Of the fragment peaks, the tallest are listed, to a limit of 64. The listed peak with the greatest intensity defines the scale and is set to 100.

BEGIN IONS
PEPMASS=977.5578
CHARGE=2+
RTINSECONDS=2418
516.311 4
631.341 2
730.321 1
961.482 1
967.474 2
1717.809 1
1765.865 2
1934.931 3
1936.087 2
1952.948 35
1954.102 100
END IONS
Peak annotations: 516.311 is y5; 631.341 is y6; 1954.102 is p
Best candidate: ISVITINRPESLN[Deamidated]ALNAK
Match confidence: tentative

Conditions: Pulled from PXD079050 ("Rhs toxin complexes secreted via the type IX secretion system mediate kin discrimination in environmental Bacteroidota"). Organism: Chryseobacterium nematophagum. Sample conditions: material: culture supernatant (secreted proteins); time: overnight culture; extract: TCA precipitation. The enzyme used for digestion was trypsin. Instrument = timsTOF HT.